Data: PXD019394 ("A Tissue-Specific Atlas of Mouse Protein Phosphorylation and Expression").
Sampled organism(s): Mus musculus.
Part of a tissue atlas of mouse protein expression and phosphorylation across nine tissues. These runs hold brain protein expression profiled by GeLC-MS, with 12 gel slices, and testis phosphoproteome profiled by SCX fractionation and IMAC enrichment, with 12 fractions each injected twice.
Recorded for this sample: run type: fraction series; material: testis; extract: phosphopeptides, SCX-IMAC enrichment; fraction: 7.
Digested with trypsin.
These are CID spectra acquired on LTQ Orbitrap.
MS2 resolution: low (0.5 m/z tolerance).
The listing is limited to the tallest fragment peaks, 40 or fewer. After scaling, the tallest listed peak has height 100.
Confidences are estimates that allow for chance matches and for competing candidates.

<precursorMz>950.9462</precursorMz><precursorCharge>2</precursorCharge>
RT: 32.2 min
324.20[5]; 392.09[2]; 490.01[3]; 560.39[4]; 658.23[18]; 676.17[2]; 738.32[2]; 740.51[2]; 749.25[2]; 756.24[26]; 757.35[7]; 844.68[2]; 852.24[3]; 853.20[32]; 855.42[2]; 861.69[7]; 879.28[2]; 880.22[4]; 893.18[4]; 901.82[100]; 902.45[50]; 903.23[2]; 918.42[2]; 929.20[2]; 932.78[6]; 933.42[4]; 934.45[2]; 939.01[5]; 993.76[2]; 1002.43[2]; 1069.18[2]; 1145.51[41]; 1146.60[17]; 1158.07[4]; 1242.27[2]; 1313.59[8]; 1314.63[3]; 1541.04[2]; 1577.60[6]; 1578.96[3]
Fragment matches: 324.20 b2; 490.01 b4-H3PO4; 658.23 b6-H3PO4; 756.24 b6; 852.24 b8-H3PO4; 853.20 b7; 901.82 precursor-H3PO4^2; 1145.51 y11; 1146.60 y11 M+1; 1313.59 y13; 1314.63 y13 M+1; 1577.60 y15
Possible identities:
  RS[Phospho]PS[Phospho]PAPPPPPPPPPPR | 0.90
Modified residues: phosphorylation on S2 and phosphorylation on S4
Monoisotopic mass: 1899.8798 Da
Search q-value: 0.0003
Protein: Serine/arginine repetitive matrix protein 1 (Srrm1, Q52KI8)
Position in protein: 571-587
Observed mass: 1899.878 Da